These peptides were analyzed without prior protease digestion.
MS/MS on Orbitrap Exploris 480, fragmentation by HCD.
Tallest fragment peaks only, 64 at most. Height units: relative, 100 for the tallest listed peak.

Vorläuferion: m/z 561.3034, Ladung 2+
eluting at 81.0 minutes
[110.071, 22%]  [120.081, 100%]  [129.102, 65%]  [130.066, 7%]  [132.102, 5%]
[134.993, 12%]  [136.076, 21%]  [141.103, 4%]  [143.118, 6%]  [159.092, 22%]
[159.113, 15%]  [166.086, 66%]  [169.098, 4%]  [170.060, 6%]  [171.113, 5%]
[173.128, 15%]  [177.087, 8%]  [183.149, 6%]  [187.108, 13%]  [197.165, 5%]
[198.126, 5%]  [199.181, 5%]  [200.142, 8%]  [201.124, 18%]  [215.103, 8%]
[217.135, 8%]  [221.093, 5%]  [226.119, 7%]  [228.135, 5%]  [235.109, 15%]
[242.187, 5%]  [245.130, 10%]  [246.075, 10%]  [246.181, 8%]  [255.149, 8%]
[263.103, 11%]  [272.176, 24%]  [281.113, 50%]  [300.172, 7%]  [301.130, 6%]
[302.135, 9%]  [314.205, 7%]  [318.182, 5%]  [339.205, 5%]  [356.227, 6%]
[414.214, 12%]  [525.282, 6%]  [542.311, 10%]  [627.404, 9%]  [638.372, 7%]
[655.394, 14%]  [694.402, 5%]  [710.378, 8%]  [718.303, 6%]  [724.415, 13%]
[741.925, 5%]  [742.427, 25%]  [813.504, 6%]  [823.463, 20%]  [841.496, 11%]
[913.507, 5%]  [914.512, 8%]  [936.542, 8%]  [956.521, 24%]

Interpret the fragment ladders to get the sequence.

Precursor (2+) at m/z 561.3034: neutral mass 1120.592 Da.

Starting from a proton (1.007), the b series reads from the N-terminus:
b2 242.187: +241.180 = perhaps K + L/I (order unknown)
b3 356.227: +114.040 = N
b4 542.311: +186.084 = W
b5 655.394: +113.083 = L/I
b6 742.427: +87.033 = S
b7 841.496: +99.069 = V
b8 956.521: +115.025 = D
What remains between the final b ion and the whole peptide (MH+, less water)? 147.07 = F

These steps get as far as {241.180}NWLSVDF, leaving the gaps open. L = Leu or Ile.

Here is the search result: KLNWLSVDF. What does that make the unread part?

241.180 Da is KL, whose residues add up to 241.179.
The whole peptide comes to 1120.592 Da, against 1120.592 measured.

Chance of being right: 99%
Peak labels: immonium F (120.081), immonium W (159.092), internal-SV-CO (159.113), y(1) (166.086), internal-SV-H2O (169.098), internal-LS-CO (173.128), internal-SV (187.108), internal-LN-CO (200.142), internal-LS (201.124), internal-VD (215.103), internal-LN (228.135), b(2) (242.187), y(2)-H2O (263.103), internal-WL-CO (272.176), y(2) (281.113), internal-WL (300.172), internal-NW (301.130), internal-SVD (302.135), b(3)-NH3 (339.205), b(3) (356.227), internal-LNW (414.214), b(4)-NH3 (525.282), b(4) (542.311), a(5) (627.404), b(5)-NH3 (638.372), b(5) (655.394), b(6)-H2O (724.415), b(6) (742.427), a(7) (813.504), b(7) (841.496), b(8) (956.521)